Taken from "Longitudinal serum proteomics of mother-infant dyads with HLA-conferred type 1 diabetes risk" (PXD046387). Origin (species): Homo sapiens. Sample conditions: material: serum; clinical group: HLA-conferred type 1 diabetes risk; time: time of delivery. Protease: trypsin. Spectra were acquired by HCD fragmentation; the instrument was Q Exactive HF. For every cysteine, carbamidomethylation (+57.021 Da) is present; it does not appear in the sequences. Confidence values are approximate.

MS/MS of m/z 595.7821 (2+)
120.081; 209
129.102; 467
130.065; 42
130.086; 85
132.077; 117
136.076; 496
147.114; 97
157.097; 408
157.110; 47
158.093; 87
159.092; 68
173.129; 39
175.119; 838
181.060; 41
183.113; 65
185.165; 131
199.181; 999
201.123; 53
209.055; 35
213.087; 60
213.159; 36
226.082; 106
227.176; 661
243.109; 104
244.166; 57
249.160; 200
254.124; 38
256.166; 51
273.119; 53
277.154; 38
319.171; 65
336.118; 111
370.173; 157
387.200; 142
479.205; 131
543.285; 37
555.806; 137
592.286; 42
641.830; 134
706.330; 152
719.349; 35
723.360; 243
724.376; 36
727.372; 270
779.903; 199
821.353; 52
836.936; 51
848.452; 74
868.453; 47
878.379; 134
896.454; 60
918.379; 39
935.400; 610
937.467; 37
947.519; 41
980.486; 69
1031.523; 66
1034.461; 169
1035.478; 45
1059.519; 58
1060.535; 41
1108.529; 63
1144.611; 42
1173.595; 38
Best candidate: [Carbamyl]-LVGGDNLCSGR
Assignment confidence: 85%
Mods: carbamylation on the N-terminus
Chemical formula: C46H79N17O18S
Theoretical neutral mass: 1189.5510 Da
Precursor error: -1.1 ppm
Intensity explained: 35%
Protein match: CD5 antigen-like (CD5L, O43866)
Position in protein: 246-256
Taxon: Homo sapiens
Stretches of unproven order: S9-G10
Assigned peaks: 129.102 -> a1, 157.097 -> b1, 157.110 -> y1-H2O, 158.093 -> y1-NH3, 175.119 -> y1, 256.166 -> b2, 319.171 -> y3, 479.205 -> y4, 592.286 -> y5, 706.330 -> y6, 821.353 -> y7, 878.379 -> y8, 918.379 -> y9-NH3, 935.400 -> y9, 1034.461 -> y10